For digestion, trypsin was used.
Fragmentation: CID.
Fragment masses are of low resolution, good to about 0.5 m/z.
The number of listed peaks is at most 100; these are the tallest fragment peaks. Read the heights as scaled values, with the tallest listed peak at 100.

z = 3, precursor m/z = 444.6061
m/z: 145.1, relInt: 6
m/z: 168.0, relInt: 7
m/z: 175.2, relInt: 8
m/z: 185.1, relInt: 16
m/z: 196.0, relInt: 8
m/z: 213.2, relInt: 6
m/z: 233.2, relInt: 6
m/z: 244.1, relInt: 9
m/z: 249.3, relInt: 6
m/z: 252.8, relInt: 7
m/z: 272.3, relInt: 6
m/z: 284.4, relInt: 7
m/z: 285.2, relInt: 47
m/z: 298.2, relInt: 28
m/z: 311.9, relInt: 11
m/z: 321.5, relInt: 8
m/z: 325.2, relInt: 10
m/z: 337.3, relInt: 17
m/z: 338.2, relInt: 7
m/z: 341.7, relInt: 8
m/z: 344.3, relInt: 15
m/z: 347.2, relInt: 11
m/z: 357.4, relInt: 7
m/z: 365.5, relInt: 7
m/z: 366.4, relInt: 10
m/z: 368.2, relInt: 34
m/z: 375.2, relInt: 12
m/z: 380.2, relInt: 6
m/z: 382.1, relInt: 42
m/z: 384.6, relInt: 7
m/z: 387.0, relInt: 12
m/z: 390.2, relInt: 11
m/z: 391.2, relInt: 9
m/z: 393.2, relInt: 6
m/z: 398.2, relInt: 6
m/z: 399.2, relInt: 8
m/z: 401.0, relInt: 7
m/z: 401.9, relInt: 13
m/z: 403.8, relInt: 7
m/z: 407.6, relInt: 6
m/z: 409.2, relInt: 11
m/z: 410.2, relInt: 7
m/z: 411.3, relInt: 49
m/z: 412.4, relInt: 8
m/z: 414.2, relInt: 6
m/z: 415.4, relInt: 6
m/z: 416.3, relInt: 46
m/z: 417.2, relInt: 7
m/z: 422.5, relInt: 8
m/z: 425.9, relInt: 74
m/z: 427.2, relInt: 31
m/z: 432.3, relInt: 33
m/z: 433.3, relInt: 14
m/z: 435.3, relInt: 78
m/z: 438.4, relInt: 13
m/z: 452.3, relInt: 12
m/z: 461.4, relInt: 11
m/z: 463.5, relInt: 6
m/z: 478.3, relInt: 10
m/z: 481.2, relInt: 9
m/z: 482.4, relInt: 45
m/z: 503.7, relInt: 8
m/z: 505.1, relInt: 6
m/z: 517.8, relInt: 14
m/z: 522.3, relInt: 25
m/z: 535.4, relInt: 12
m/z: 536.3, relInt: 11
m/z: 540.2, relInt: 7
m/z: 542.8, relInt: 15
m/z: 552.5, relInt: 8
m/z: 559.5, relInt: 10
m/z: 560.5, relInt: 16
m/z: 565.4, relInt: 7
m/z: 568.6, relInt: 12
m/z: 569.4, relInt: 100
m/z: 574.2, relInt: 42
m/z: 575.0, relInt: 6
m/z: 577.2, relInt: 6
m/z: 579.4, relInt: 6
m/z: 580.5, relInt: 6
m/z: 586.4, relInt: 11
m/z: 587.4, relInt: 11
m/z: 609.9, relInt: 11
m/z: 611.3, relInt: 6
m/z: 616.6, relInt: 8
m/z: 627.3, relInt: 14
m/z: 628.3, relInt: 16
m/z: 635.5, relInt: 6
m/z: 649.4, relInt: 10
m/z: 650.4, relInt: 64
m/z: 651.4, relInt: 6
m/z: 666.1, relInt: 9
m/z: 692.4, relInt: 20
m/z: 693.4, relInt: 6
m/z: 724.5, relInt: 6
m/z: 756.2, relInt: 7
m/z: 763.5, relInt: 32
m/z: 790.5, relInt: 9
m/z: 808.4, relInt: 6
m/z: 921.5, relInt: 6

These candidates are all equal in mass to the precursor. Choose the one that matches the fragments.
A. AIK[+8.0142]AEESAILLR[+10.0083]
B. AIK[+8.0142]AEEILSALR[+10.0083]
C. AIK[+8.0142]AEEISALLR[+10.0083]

Choose C, AIK[+8.0142]AEEISALLR[+10.0083].

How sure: firm
Fragment ions: 185.1 -> y1 or b2; 285.2 -> y5²⁺; 298.2 -> y2; 341.7 -> y6²⁺; 382.1 -> b7²⁺; 411.3 -> y3; 412.4 -> y3+i; 425.9 -> b8²⁺; 452.3 -> b9-H2O²⁺; 461.4 -> b9²⁺; 482.4 -> y4; 517.8 -> b10²⁺; 569.4 -> y5; 574.2 -> y10²⁺ or b11²⁺; 650.4 -> b6; 651.4 -> b6+i; 763.5 -> b7; 921.5 -> b9